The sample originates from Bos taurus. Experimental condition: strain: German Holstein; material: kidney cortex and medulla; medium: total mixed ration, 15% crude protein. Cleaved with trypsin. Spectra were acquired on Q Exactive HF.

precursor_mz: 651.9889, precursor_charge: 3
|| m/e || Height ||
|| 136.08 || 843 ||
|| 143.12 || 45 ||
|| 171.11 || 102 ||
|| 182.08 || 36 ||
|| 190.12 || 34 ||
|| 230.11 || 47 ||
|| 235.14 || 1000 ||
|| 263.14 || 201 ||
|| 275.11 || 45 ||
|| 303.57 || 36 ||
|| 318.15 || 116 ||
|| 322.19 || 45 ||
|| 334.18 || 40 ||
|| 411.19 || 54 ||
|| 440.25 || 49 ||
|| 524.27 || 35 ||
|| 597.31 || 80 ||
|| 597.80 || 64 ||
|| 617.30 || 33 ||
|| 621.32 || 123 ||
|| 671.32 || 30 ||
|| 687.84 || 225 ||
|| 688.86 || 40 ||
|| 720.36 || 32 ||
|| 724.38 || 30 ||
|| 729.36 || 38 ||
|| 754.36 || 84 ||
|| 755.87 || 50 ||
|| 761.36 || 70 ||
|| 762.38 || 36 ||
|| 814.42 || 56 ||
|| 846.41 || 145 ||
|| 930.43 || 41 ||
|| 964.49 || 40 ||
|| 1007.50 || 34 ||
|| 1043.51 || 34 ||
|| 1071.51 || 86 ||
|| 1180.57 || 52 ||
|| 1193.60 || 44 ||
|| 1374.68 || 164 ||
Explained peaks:
* 136.08 = imm(Y)
* 143.12 = int VA-CO
* 171.11 = int VA
* 182.08 = y1
* 230.11 = int TGA
* 235.14 = a2
* 263.14 = b2
* 318.15 = int AVM(ox)
* 334.18 = b3
* 411.19 = y4
* 440.25 = int PLTGA
* 524.27 = y5
* 621.32 = y6
* 687.84 = y13^2
* 729.36 = y14-CH4SO^2
* 761.36 = y14^2
* 814.42 = y16-CH4SO^2
* 846.41 = y16^2
* 930.43 = y9
* 1043.51 = y10
* 1180.57 = y11
* 1374.68 = y13
Putative IDs:
1. YVAVM(ox)PPHIGDHPLTGAY, 99%
Mods: oxidation on M5 | Molecular formula: C90H132N22O25S | Calculated monoisotopic mass: 1952.9455 Da | Precursor error: -0.3 ppm | Intensity explained: 81% | Bond coverage: 11 of 17 | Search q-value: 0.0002 | From protein: Flavin reductase (NADPH) (BLVRB, P52556) | Protein's organism: Bos taurus | Neutral mass: 1952.945 Da | Termini: one end was not made by the enzyme